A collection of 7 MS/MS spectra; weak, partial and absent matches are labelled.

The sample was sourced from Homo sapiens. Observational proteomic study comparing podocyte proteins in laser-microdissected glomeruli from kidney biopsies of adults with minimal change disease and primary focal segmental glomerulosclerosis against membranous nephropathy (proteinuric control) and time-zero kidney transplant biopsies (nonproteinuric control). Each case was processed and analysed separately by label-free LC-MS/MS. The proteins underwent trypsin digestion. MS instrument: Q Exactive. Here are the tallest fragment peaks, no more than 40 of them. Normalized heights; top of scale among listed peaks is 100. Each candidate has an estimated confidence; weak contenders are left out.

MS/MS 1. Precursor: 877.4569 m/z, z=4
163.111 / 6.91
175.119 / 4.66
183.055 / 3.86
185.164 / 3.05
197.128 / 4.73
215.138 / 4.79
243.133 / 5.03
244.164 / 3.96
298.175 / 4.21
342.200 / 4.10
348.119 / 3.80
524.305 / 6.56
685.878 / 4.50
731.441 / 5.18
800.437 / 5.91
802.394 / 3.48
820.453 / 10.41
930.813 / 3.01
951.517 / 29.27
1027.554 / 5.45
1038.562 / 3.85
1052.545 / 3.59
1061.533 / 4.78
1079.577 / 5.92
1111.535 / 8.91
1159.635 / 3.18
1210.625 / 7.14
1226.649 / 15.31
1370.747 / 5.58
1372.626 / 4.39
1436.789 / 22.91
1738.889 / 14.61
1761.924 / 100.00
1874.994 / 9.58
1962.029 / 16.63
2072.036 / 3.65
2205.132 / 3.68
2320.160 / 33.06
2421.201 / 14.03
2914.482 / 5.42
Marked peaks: 175.12 -> y1, 731.44 -> y6, 951.52 -> y8, 1079.58 -> y9, 1226.65 -> y10, 1436.79 -> y12, 348.12 -> b2
Hits: {"W(diox)ELLQQM(ox)NVGTRPINLEPIFQGYIDSLKR": "30%", "W(diox)ELLQQMNVGTRP(ox)INLEPIFQGYIDSLKR": "10%", "anything else": "60%"}
The site of the modification is ambiguous.

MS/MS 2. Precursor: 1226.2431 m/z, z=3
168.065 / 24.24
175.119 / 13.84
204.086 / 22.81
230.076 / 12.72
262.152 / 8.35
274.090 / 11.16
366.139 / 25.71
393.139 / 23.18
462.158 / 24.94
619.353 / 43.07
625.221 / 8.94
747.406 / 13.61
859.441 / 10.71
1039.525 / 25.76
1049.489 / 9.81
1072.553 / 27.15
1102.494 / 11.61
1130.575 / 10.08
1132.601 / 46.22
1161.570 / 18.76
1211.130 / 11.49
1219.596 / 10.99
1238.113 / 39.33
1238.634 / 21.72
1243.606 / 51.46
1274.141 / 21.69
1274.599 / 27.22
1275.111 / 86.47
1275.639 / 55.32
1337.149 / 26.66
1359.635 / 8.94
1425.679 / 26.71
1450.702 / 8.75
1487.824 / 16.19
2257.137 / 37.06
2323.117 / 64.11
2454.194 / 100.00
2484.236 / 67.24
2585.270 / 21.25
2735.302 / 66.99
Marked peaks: no ion series assigned
Hits: unassigned

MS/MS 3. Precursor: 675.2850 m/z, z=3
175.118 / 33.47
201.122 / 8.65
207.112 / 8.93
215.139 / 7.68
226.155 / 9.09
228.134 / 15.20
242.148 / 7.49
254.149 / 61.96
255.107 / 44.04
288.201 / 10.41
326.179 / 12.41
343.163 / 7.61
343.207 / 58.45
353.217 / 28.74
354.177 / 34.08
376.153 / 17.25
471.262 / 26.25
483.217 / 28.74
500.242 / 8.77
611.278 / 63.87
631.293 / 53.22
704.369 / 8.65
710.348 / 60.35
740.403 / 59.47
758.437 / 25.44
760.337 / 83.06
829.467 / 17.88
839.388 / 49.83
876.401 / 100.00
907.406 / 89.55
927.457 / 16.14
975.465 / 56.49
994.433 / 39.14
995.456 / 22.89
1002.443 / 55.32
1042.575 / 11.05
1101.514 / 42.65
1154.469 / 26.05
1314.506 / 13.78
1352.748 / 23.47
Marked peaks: 175.12 -> y1, 343.21 -> y3, 471.26 -> y4, 631.29 -> y5, 760.34 -> y6, 907.41 -> y7, 994.43 -> y8, 1154.47 -> y9, 1314.51 -> y10, 255.11 -> b2, 354.18 -> b3, 483.22 -> b4, 611.28 -> b5, 710.35 -> b6, 326.18 -> a3, 228.13 -> internal QV, 343.16 -> internal NVE
Hits: {"(+26)-NNVEQVC(cam)C(cam)SFEC(cam)QPAR": "90%"}

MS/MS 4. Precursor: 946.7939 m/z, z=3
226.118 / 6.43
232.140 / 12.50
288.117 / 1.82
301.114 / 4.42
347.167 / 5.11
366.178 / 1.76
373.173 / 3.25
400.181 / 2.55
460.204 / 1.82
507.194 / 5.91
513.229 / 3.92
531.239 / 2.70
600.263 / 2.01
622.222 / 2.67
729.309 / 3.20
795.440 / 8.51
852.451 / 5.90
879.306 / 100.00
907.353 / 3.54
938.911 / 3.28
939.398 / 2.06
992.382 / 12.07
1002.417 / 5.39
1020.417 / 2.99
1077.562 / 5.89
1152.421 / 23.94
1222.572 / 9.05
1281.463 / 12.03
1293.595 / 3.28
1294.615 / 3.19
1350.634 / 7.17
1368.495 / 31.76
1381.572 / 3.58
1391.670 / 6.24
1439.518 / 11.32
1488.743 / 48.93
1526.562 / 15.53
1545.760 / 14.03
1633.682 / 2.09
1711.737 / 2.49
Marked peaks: 795.44 -> y8, 852.45 -> y9, 1077.56 -> y12, 1391.67 -> y16, 1488.74 -> y17, 1545.76 -> y18, 400.18 -> b9^2+, 1222.57 -> b14, 1293.60 -> b15, 1350.63 -> b16, 226.12 -> internal AGP, 301.11 -> internal GEGG
Hits: {"GAP(ox)GEKGEGGPP(ox)GVAGPP(ox)GGSGPAGPP(ox)GPQGVK": "30%", "anything else": "70%"}

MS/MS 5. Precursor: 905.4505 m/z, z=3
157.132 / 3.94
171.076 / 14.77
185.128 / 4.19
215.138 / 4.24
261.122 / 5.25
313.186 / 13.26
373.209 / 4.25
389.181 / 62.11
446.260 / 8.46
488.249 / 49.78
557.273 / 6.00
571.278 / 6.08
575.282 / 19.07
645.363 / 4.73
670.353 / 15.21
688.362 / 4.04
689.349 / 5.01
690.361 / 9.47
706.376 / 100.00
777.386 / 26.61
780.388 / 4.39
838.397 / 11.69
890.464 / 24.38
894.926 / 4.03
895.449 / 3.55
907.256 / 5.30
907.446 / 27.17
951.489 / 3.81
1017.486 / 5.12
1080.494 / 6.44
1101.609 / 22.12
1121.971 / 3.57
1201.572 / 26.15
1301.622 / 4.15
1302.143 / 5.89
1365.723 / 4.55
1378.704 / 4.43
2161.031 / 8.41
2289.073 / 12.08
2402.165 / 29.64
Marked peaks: 645.36 -> y5, 1101.61 -> y9, 894.93 -> y15^2+, 951.49 -> y16^2+, 2289.07 -> y19, 2402.17 -> y20, 1201.57 -> y20^2+, 185.13 -> b2, 313.19 -> b3, 157.13 -> a2
Hits: {"IAQLEEELEEEQGN(deam)TELINDRLK": "80%", "IAQLEEELEEEQ(deam)GNTELINDRLK": "10%"}
The site of the modification is ambiguous.

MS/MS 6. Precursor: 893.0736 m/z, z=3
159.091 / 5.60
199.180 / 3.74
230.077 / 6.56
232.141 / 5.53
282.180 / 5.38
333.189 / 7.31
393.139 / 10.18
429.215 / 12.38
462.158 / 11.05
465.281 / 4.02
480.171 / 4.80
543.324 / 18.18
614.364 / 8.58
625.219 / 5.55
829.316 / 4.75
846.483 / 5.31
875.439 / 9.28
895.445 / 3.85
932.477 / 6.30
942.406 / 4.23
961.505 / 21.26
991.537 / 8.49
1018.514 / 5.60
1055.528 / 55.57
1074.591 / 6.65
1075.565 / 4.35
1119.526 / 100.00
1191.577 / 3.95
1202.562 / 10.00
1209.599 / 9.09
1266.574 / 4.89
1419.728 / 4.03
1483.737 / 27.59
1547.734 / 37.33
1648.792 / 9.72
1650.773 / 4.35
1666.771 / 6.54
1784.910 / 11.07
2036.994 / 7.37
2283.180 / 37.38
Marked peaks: 232.14 -> y2, 333.19 -> y3, 543.32 -> y5, 614.36 -> y6, 875.44 -> y8, 1266.57 -> y11, 1547.73 -> y14, 1648.79 -> y15, 230.08 -> b2, 393.14 -> b3, 480.17 -> b4, 829.32 -> b6, 942.41 -> b7, 429.22 -> y8-18^2+, 1202.56 -> y11-64, 1483.74 -> y14-64, 1784.91 -> y17-64, 462.16 -> b4-18, 625.22 -> b5-18, 282.18 -> internal PAL, 159.09 -> immonium W
Hits: {"NDYSYWLSTPALM(diox)PMNM(ox)APITGR": "45%", "NDYSYWLSTPALMPM(diox)NM(ox)APITGR": "40%", "anything else": "15%"}
The site of the modification is ambiguous.

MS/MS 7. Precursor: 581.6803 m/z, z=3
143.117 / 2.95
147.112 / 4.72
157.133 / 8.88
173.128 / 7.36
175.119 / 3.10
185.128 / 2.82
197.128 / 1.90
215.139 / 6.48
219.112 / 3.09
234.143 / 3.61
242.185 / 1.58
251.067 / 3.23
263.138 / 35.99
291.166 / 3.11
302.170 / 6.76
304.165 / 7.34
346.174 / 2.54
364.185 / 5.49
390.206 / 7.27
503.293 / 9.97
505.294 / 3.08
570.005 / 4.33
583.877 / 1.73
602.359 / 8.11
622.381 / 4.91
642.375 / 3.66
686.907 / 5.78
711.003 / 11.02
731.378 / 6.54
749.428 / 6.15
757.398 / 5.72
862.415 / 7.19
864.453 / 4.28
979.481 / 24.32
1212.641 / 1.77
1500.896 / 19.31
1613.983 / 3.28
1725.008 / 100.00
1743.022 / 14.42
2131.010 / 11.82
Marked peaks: 147.11 -> y1, 234.14 -> y2, 291.17 -> y3, 505.29 -> y5, 622.38 -> y11^2+, 686.91 -> y12^2+, 1500.90 -> y13, 1613.98 -> y14, 215.14 -> a2, 1743.02 -> precursor
Hits: {"ELKELIQK(me)ELTIGSK": "30%", "ELKELIQKE(me)LTIGSK": "5%", "anything else": "65%"}
The site of the modification is ambiguous.